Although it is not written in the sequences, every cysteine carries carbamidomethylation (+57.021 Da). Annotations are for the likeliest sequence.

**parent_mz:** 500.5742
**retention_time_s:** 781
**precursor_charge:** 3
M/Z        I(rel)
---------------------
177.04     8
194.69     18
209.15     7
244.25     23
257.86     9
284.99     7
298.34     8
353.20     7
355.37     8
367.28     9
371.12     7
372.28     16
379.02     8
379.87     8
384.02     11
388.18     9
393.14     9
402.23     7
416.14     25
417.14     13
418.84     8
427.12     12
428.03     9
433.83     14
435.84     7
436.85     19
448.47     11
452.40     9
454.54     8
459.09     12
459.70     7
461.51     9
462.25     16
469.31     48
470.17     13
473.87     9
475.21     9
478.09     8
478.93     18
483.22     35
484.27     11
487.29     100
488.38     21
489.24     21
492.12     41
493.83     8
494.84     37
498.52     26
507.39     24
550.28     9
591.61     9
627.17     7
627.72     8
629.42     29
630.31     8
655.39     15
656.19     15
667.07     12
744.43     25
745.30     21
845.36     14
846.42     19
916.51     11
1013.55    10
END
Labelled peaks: 244.25 b4^2 | 372.28 y3 | 379.02 b7^2 | 388.18 a3 | 416.14 b3 | 459.09 y8^2 | 469.31 y4 | 470.17 y4 13C | 487.29 b4 | 488.38 b4 13C | 494.84 precursor-H2O^3 | 507.39 y9^2 or b9-H2O^2 | 629.42 y5 | 630.31 y5 13C | 655.39 b6 | 744.43 y6 | 845.36 y7 | 916.51 y8 | 1013.55 y9
Proposed sequence: RCVAPATDCPPQK
Match confidence: almost certain
Also possible: none close
Modifications: only the fixed ones; Mass error: -0.9 ppm; Cleavages seen: 8 of 12; Protein match: Targeting protein for Xklp2 (Tpx2, A2APB8); Protein positions: 147-159

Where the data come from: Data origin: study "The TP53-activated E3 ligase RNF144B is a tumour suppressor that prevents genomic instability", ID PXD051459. Source organism: Mus musculus. Experimental condition: material: oncogene-expressing (E1A, HRas G12V) mouse embryonic fibroblasts; genotype: control shRNA (Renilla); medium: DMEM with 10% FBS. Protease used: trypsin. Precursors were fragmented using HCD; instrument: Orbitrap Eclipse. Fragment tolerance: 0.5 m/z.